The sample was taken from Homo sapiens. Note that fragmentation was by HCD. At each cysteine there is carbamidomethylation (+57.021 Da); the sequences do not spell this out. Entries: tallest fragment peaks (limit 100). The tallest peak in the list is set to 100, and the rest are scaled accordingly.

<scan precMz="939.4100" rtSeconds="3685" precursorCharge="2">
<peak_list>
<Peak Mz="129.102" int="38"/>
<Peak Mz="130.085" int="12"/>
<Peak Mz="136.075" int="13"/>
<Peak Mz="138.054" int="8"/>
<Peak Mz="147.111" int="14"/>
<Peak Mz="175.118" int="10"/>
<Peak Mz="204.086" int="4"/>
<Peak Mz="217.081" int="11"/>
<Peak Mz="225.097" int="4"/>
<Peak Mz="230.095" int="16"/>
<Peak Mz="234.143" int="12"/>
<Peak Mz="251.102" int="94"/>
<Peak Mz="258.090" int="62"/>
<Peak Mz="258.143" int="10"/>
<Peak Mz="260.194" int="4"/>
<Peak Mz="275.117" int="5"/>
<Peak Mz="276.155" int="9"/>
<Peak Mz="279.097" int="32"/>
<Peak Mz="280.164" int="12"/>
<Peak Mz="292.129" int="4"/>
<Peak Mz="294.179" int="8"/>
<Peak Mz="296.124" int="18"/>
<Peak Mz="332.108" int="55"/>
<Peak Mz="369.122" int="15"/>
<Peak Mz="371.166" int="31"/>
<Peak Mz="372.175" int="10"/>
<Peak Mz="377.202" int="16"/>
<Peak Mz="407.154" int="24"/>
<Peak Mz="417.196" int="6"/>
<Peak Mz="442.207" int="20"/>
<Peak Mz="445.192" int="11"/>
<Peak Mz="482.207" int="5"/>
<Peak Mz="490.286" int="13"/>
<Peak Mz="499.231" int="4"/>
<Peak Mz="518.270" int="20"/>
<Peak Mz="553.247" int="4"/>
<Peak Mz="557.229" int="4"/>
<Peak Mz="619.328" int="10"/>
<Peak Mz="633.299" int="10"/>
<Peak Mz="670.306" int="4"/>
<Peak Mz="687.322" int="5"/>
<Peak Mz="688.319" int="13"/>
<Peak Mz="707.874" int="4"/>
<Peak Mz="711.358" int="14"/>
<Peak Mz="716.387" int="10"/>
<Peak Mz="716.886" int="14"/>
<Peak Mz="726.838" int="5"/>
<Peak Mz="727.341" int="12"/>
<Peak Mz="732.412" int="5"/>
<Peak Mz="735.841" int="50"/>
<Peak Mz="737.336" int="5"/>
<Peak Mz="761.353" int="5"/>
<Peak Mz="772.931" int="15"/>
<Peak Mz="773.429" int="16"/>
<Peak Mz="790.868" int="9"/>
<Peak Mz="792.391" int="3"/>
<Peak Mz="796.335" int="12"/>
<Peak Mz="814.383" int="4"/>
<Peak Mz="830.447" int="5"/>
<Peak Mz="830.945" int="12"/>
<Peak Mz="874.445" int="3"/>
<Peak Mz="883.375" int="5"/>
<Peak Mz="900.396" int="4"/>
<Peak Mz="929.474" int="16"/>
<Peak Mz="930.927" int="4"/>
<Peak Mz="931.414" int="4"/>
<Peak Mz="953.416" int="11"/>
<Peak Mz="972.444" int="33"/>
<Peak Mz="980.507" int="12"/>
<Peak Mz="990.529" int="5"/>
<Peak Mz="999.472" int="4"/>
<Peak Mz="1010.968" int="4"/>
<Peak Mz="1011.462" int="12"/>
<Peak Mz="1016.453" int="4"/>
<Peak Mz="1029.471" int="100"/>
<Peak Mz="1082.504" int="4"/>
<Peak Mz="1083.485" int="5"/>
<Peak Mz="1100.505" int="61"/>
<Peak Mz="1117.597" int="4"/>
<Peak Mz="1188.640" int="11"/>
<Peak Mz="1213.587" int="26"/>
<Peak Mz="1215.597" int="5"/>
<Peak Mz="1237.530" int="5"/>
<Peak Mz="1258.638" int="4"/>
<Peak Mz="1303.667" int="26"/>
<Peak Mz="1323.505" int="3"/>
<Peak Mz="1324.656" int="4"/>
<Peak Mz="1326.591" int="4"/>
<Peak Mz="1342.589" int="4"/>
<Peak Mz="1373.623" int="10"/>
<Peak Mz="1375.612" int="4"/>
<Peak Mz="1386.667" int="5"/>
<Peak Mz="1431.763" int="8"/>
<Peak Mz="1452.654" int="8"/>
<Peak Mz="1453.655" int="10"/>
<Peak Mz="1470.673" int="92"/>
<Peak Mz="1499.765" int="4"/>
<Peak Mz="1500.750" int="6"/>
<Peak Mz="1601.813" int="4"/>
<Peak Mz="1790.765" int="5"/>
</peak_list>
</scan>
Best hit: DYQPCLAGPNQDFHSK isolated at M+1
Probability: 80%
Other possibilities: DYQ(deam)PCLAGPNQDFHSK, 10%
A deamidated peptide is hard to tell from a heavier isotope of the unmodified one.
Taxon: Homo sapiens
Precursor neutral mass: 1876.805 Da (M+1 peak)
Assigned peaks for the first candidate: 1029.471 y9; 251.102 a2; 1470.673 y13; 258.090 int(PC); 1100.505 y10; 735.841 y13^2+; 129.102 y1-H2O; 972.444 y8; 279.097 b2; 1213.587 y11; 407.154 b3; 442.207 int(PCLA); 518.270 y4; 230.095 int(PC-CO); 147.111 y1; 136.075 immonium Y; 1011.462 y9-H2O; 130.085 y1-NH3; 727.341 y13-H2O^2+ iso1; 234.143 y2; 1373.623 y12; 633.299 y5; 1453.655 y13-NH3; 790.868 y14-H2O^2+; 1452.654 y13-H2O; 1083.485 y10-NH3; 687.322 y12^2+; 726.838 y13-H2O^2+; 761.353 y6; 1082.504 y10-H2O; 499.231 int(QPCL); 292.129 int(YQ); 225.097 int(HS)